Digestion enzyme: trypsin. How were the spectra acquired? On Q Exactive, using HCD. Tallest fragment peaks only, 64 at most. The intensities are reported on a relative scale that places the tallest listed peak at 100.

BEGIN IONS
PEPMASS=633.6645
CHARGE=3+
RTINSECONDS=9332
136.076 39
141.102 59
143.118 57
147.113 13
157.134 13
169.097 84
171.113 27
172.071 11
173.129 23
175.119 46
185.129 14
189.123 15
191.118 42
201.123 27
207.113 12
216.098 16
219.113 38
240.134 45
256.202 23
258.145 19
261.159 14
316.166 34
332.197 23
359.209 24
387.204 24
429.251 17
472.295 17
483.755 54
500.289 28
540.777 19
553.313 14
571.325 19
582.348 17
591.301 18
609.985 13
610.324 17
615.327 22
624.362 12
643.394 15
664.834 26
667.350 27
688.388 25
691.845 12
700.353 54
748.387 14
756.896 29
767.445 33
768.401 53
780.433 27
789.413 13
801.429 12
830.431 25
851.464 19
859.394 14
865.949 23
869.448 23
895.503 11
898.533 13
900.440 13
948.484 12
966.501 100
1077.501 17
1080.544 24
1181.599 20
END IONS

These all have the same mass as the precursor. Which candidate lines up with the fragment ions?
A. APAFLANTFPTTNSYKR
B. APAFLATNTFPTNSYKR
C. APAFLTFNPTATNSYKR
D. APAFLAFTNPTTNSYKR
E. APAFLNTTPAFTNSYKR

D = APAFLAFTNPTTNSYKR. Ion matches (b and y): 17 for A, 14 for B, 12 for C, 21 for D and 12 for E.

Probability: 0.99
Marked peaks: 966.501 (y8), 169.097 (b2), 141.102 (a2), 700.353 (y12(2+)), 483.755 (y8(2+)), 768.401 (y6), 175.119 (y1), 240.134 (b3), 191.118 (internal AF-28), 136.076 (imm Y), 219.113 (internal AF), 316.166 (internal PAF), 756.896 (y13(2+)), 500.289 (b5), 667.350 (y5), 664.834 (y11(2+)), 830.431 (y14(2+)), 359.209 (a4), 1080.544 (y9), 387.204 (b4), 332.197 (internal AFL), 869.448 (y7), 865.949 (y15(2+)), 1181.599 (y10), 540.777 (y9(2+)), 571.325 (b6), 591.301 (y10(2+)), 472.295 (a5), 429.251 (internal PAFL), 610.324 (y16(3+) isotope), 216.098 (internal TN), 261.159 (internal FL), 185.129 (internal LA), 748.387 (y13-17(2+)), 553.313 (y4), 157.134 (internal LA-28), 609.985 (y16(3+)), 801.429 (b8-18), 691.845 (y12-17(2+)), 948.484 (y8-18)